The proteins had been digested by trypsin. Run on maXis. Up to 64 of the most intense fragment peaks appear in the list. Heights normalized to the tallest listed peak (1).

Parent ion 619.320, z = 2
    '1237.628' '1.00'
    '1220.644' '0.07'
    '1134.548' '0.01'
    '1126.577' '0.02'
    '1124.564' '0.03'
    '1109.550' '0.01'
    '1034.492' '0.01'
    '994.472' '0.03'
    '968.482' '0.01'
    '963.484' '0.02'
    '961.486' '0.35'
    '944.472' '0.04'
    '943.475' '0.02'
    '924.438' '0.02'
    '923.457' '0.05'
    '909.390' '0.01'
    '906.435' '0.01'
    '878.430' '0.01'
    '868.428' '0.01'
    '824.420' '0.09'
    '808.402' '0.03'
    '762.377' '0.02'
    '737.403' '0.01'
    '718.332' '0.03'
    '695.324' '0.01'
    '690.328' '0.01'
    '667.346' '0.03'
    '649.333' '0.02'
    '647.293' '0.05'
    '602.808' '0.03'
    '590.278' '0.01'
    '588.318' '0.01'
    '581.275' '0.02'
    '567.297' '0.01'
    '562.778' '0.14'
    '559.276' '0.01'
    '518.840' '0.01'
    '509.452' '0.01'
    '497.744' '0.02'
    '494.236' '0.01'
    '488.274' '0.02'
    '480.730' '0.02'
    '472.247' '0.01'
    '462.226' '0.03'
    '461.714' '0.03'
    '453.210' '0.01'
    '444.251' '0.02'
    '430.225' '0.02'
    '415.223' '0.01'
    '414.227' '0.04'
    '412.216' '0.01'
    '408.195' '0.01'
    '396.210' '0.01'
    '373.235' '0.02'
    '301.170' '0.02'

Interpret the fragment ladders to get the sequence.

Precursor at m/z 619.320 and 2+, hence neutral mass 1236.625 Da.

y ions read from the C-terminal end; the starting point is water plus a proton (19.018):
y(n) 430.225: +411.207 = residues not identified by this step
y(n) 737.403: +307.178 = residues not identified by this step
y(n) 824.420: +87.017 = S
y(n) 961.486: +137.066 = H
y(n) 1124.564: +163.078 = Y
Final y -> MH+: 113.07 = L/I

Take a proton (1.007) as the start and read the b series from the N-terminus:
b(n) 695.324: +694.317 = residues not identified by this step
b(n) 808.402: +113.078 = L/I
b(n) 994.472: +186.070 = tentatively W, or A + D, or E + G, order unknown
Last b ion to MH+ minus water: 225.15 = tentatively K + P, order unknown

Across the two ladders, b 695.324 to the complement of y 737.403: 194.09 = H(+57.02)

What the steps support is LYHSH[+57.0215]L<186.070><225.15>; they leave the rest open. I and L are not distinguished.

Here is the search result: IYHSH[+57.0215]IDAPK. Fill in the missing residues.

- DA: calculated 186.064, observed 186.070
- PK: calculated 225.148, observed 225.15
The whole peptide comes to 1236.625 Da, against 1236.625 measured.

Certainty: 90%
Ions assigned:
| m/z | ion |
|---|---|
| 396.210 | b3-18 |
| 412.216 | y4-18 |
| 430.225 | y4 |
| 453.210 | b7-18^2 |
| 462.226 | b7^2 |
| 472.247 | y8-18^2 |
| 494.236 | int H[+57.0215]IDA |
| 497.744 | b8^2 |
| 562.778 | y9^2 |
| 695.324 | b5 |
| 737.403 | y6 |
| 808.402 | b6 |
| 824.420 | y7 |
| 943.475 | y8-18 |
| 944.472 | y8-17 |
| 961.486 | y8 |
| 994.472 | b8 |
| 1124.564 | y9 |
| 1237.628 | p |